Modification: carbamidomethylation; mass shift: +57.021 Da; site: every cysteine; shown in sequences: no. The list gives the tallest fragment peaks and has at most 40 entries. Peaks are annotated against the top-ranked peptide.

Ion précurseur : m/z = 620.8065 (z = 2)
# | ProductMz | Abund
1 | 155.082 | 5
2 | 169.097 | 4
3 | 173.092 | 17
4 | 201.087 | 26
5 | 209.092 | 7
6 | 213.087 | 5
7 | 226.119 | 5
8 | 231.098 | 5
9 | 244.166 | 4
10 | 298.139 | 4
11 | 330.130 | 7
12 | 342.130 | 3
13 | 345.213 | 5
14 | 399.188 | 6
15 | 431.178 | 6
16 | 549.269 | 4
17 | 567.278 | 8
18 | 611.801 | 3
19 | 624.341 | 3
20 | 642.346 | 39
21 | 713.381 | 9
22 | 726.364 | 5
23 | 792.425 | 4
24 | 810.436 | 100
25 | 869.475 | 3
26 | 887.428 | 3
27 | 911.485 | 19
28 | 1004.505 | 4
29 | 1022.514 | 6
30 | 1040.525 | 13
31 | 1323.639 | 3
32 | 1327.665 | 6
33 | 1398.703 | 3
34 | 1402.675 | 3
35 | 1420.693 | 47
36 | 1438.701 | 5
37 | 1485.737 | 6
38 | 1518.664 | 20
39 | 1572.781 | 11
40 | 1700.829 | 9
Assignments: 244.17 -> y(2) +PK, 345.21 -> y(3) +T, 642.35 -> y(6) +PAE, 713.38 -> y(7) +A, 810.44 -> y(8) +P, 911.49 -> y(9) +T, 1040.53 -> y(10) +E, 201.09 -> b(2) +AE, 330.13 -> b(3) +E, 431.18 -> b(4) +T, 624.34 -> y(6)-H2O, 792.43 -> y(8)-H2O, 1022.51 -> y(10)-H2O, 173.09 -> a(2), 611.80 -> prec-H2O^2, 169.10 -> internal-PA, 213.09 -> internal-ET-H2O, 231.10 -> internal-ET, 298.14 -> internal-PAE, 399.19 -> internal-ETPA, 567.28 -> internal-PAPAET
Peptide call: AEETPAPAETPK
Conf.: firm, 99%
Also possible: none close
Modified residues: none | Precursor error: +0.1 ppm | Bond coverage: 7 of 11 | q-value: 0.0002 | Precursor neutral mass: 1239.598 Da

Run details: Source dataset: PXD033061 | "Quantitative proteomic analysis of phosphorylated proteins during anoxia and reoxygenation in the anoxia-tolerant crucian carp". The sample under study is from Carassius carassius. Protease: trypsin. The peptides were measured on Q Exactive.